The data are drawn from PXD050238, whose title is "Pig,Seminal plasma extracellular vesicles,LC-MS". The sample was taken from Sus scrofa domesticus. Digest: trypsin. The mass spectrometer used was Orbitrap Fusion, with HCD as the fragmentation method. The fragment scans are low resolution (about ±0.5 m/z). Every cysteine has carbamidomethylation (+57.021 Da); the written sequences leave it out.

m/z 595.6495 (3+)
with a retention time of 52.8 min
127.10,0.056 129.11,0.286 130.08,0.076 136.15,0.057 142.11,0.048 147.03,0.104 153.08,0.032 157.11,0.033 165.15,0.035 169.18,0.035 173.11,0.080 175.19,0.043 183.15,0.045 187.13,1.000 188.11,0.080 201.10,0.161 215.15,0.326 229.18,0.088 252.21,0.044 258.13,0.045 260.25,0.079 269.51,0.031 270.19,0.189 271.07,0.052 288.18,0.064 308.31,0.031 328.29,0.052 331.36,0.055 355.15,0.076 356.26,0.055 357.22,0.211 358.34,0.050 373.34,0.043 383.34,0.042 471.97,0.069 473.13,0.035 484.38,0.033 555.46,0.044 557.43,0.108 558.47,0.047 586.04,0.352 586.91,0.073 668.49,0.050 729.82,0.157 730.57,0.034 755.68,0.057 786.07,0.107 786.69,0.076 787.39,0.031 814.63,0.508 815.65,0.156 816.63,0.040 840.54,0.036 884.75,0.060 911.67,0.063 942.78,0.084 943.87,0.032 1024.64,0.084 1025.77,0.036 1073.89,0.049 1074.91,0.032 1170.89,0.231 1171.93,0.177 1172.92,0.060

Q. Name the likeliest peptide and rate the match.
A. DVLSSLPMKPCPEAIK
Probability: 0.99

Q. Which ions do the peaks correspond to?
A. y1-H2O (129.11); y1 (147.03); a2 (187.13); b2 (215.15); y2 (260.25); b3 (328.29); y3 (331.36); y8++ (471.97); b5-H2O (484.38); y5 (557.43); y5 isotope (558.47); y10++ (586.04); y13++ (729.82); y14++ (786.07); y7 (814.63); y7 isotope (815.65); y8 (942.78); y8 isotope (943.87); y10 (1170.89); y10 isotope (1171.93)

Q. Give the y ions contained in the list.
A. y1, y2, y3, y5, y7, y8, y10, y13 and y14.

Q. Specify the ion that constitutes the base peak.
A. The peak at m/z 187.13 belongs to a2, i.e. the first 2 residues (DV), charge 1+, minus CO.

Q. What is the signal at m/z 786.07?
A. The peak at m/z 786.07 is y14++: the last 14 residues (LSSLPMKPCPEAIK), charge 2+.